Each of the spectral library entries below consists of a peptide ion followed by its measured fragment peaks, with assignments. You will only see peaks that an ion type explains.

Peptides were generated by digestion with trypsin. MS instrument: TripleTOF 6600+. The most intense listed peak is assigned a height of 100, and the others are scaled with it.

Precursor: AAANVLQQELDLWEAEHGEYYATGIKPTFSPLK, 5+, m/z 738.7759
115.08=45.5 <a_2>
130.09=27.3 <y_1-NH3>
143.08=36.4 <b_2>
147.11=36.4 <y_1>
159.09=45.5 <Imm-W>
328.17=36.4 <b_4>
357.25=36.4 <y_3>
399.23=40.5 <a_5>
410.20=45.5 <b_5-NH3>
427.23=63.6 <b_5>
444.29=36.4 <y_4>
499.26=30.8 <int LQQE>
630.37=27.3 <y_12(2+)>
668.36=36.4 <b_7>
746.70=27.3 <y_20(3+)>
779.41=36.4 <b_8-NH3>
789.45=100.0 <y_7>
796.44=36.4 <b_8>
884.77=54.6 <y_23(3+)>
917.56=54.6 <y_8>
922.47=45.5 <y_24(3+)>
925.47=36.4 <b_9>
955.01=27.3 <y_17(2+)>
1019.53=27.3 <y_18(2+)>
1087.66=36.4 <y_10>
1110.57=18.2 <y_20-H2O(2+)>
1153.59=18.2 <b_11>
1212.59=45.5 <y_21(2+)>
1326.66=36.4 <y_23(2+)>
2109.05=36.4 <y_19>
2424.21=45.5 <y_21>
Reliability: near certain, 99%